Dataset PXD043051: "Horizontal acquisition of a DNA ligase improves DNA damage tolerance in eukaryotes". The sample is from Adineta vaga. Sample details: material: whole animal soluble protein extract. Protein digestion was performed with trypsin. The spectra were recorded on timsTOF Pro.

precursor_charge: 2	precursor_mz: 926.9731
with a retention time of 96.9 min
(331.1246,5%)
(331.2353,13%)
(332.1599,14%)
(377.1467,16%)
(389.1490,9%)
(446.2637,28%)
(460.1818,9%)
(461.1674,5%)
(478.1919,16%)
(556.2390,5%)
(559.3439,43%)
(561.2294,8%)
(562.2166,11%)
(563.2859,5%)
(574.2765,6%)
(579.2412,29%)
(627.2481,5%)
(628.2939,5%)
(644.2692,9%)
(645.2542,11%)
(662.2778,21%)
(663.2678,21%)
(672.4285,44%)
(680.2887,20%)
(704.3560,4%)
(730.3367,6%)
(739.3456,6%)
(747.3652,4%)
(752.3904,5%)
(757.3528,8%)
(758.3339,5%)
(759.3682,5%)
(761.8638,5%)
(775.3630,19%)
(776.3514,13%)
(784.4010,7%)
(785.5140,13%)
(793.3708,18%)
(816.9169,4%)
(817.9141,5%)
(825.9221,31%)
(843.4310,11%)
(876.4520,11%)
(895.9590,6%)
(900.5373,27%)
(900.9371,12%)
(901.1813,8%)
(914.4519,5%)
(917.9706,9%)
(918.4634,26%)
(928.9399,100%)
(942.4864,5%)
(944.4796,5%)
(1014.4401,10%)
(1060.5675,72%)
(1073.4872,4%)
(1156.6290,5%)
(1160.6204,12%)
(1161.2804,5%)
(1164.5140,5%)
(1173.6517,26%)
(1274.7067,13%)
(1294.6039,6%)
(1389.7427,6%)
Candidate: TTFNDTIC[+57.0215]DILLDAIK [0.99]
PTMs: carbamidomethylation on C8; Calculated mass: 1851.9288 Da; Error: +1.5 ppm; Bonds covered: 13 of 15; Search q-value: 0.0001; Measured neutral mass: 1851.932 Da
Assigned peaks:
(331.1246,5%) "NDT internal"
(331.2353,13%) "y3"
(332.1599,14%) "b3-H2O"
(377.1467,16%) "FND internal"
(389.1490,9%) "IC[+57.0215]D internal"
(446.2637,28%) "y4"
(460.1818,9%) "?"
(461.1674,5%) "?"
(478.1919,16%) "TFND internal"
(556.2390,5%) "?"
(559.3439,43%) "y5"
(561.2294,8%) "b5-H2O"
(562.2166,11%) "b5-NH3"
(563.2859,5%) "?"
(574.2765,6%) "?"
(579.2412,29%) "b5"
(627.2481,5%) "?"
(628.2939,5%) "?"
(644.2692,9%) "?"
(645.2542,11%) "?"
(662.2778,21%) "b6-H2O"
(663.2678,21%) "b6-NH3"
(672.4285,44%) "y6"
(680.2887,20%) "b6"
(704.3560,4%) "?"
(730.3367,6%) "?"
(739.3456,6%) "?"
(747.3652,4%) "?"
(752.3904,5%) "y13^2+"
(757.3528,8%) "?"
(758.3339,5%) "?"
(759.3682,5%) "?"
(761.8638,5%) "?"
(775.3630,19%) "b7-H2O"
(776.3514,13%) "b7-NH3"
(784.4010,7%) "?"
(785.5140,13%) "y7"
(793.3708,18%) "b7"
(816.9169,4%) "y14-H2O^2+"
(817.9141,5%) "?"
(825.9221,31%) "y14^2+"
(843.4310,11%) "?"
(876.4520,11%) "y15^2+"
(895.9590,6%) "?"
(900.5373,27%) "y8"
(900.9371,12%) "?"
(901.1813,8%) "?"
(914.4519,5%) "?"
(917.9706,9%) "parent-H2O^2+"
(918.4634,26%) "parent-NH3^2+"
(928.9399,100%) "?"
(942.4864,5%) "?"
(944.4796,5%) "?"
(1014.4401,10%) "?"
(1060.5675,72%) "y9"
(1073.4872,4%) "?"
(1156.6290,5%) "y10-NH3"
(1160.6204,12%) "?"
(1161.2804,5%) "?"
(1164.5140,5%) "?"
(1173.6517,26%) "y10"
(1274.7067,13%) "y11"
(1294.6039,6%) "b11"
(1389.7427,6%) "y12"